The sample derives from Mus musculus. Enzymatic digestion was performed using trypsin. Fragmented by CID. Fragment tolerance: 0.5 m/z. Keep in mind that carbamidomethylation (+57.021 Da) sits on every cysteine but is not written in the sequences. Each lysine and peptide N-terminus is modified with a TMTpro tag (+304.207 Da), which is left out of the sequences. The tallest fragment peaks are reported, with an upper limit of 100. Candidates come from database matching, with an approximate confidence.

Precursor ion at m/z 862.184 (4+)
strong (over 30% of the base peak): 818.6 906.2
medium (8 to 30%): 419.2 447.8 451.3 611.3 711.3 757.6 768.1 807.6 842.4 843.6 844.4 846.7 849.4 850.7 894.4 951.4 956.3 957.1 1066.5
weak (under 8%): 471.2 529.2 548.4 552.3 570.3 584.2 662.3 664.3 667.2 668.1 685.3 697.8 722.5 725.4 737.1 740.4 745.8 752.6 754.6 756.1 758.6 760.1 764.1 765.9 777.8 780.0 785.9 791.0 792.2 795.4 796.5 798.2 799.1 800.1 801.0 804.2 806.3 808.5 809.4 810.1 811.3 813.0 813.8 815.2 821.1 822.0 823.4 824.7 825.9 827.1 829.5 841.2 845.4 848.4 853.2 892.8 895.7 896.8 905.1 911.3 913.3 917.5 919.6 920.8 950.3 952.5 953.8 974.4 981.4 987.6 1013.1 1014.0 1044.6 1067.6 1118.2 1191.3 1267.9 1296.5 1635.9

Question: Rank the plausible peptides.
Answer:
1. GS[+79.9663]PVLLDPEELTPVTPMEVYGPECK, 99%

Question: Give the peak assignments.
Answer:
* 419.2 = y4++
* 447.8 = y5++
* 451.3 = y1
* 529.2 = b2
* 611.3 = y2
* 711.3 = b10++
* 725.4 = b4
* 757.6 = y10++
* 768.1 = b11++
* 818.6 = b12++
* 894.4 = y5
* 906.2 = y13++
* 951.4 = b6
* 952.5 = b6 iso1
* 956.3 = y14++
* 1013.1 = y15++
* 1066.5 = b7
* 1067.6 = b7 iso1
* 1635.9 = b12

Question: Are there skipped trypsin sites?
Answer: No, none.

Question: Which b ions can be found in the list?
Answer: b2, b4, b6, b7, b10, b11 and b12.